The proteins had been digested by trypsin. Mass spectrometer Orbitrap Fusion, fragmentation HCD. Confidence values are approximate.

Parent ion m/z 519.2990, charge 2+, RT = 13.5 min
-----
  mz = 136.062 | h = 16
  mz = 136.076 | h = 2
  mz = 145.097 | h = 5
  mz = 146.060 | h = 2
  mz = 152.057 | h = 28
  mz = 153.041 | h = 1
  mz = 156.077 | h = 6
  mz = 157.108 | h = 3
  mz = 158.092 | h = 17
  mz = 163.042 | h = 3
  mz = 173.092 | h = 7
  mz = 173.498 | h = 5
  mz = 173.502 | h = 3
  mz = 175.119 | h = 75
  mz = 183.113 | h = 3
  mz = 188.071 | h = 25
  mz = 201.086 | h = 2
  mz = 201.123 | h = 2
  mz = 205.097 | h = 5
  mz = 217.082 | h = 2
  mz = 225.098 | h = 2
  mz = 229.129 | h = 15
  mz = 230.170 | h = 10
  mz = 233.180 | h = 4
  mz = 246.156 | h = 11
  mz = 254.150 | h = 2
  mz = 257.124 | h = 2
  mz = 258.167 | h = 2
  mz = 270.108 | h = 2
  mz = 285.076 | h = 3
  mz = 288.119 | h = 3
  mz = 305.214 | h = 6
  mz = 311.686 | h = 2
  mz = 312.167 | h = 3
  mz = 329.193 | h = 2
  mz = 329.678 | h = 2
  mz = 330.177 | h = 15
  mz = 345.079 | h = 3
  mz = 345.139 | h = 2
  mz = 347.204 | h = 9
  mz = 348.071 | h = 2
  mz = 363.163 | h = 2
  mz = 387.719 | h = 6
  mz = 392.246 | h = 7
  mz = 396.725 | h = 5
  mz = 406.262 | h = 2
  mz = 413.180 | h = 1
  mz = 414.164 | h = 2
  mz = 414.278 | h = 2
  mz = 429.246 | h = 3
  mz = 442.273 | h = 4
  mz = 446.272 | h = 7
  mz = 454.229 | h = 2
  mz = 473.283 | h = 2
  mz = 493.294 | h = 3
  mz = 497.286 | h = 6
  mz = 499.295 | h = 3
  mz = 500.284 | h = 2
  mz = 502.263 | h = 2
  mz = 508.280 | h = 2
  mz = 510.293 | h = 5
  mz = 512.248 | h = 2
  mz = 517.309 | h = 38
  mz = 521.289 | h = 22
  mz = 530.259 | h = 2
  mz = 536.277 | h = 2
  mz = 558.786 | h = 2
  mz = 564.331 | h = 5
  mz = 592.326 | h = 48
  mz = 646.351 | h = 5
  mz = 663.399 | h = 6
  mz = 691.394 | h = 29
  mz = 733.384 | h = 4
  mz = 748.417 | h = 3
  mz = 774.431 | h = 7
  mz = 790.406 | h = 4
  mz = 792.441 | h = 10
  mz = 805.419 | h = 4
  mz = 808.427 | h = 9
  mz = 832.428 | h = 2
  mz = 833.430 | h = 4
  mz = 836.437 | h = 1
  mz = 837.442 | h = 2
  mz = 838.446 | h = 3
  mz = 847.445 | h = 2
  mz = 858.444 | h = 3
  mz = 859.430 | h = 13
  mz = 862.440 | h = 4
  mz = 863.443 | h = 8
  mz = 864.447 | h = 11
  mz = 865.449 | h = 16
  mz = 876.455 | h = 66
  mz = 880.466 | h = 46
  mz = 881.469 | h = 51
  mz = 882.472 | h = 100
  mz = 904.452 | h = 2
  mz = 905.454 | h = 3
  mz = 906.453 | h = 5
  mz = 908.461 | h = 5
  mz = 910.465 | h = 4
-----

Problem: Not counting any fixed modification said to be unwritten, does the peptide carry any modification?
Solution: Yes. On the peptide: a TMTpro tag on the N-terminus.

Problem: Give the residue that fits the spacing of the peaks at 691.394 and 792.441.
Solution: A residue mass of 101.048, that of threonine (T), matches the observed gap of 101.047.

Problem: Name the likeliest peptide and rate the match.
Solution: (tmtpro)-SEAVTAR
Certainty: 99%

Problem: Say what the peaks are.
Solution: 175.119 y1, 246.156 y2, 347.204 y3, 446.272 y4, 517.309 y5, 646.351 y6, 392.246 b1, 521.289 b2, 592.326 b3, 691.394 b4, 792.441 b5, 157.108 y1-H2O, 158.092 y1-NH3, 229.129 y2-NH3, 329.193 y3-H2O, 330.177 y3-NH3, 429.246 y4-NH3, 499.295 y5-H2O, 500.284 y5-NH3, 774.431 b5-H2O, 493.294 a2, 564.331 a3, 663.399 a4, 510.293 prec-H2O++, 305.214 cleaved tag